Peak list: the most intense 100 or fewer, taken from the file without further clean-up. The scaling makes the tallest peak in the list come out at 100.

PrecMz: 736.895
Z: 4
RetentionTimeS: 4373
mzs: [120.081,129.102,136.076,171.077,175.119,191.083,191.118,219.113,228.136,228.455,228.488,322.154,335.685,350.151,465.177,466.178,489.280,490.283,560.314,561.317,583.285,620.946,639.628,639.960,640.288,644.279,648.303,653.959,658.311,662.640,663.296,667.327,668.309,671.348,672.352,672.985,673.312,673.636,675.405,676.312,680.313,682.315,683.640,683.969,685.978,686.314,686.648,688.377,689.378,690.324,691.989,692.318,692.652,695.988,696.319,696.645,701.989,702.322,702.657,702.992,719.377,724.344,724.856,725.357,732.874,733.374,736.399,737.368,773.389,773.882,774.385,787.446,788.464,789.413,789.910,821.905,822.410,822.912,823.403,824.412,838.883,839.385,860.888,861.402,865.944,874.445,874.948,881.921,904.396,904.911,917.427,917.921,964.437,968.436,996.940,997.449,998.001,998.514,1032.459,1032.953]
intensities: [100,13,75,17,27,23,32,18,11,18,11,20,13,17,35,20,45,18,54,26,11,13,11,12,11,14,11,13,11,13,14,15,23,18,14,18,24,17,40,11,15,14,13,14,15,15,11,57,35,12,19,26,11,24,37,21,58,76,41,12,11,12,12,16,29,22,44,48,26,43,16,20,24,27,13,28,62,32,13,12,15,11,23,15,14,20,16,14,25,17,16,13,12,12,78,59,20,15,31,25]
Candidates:
* YNQHINRLPEAQLSTVEYISVAALSK (prob. 90%)
Modifications: none | Formula: C131H210N36O41 | Theoretical neutral mass: 2943.5454 Da | Explained intensity: 11% | From protein: Solute carrier family 25 member 32 (SLC25A32, Q9H2D1) | Protein's organism: Homo sapiens | Precursor neutral mass: 2943.551 Da
Peak labels: 675.405: y7, 732.874: b12²⁺, 789.413: b13²⁺, 129.102: y1-H2O, 874.445: b15-H2O²⁺, 136.076: immonium Y, 733.374: b12²⁺+i, 789.910: b13²⁺+i, 874.948: b15-H2O²⁺+i

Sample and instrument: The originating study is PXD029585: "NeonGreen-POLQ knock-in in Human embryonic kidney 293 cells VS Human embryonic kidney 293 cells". The material is from Homo sapiens. The sample: strain: HEK-293T; material: nuclear extract; extract: mNeonGreen-Trap immunoprecipitation. Protein digestion was performed with trypsin. Acquisition details: instrument Orbitrap Exploris 480, fragmentation HCD.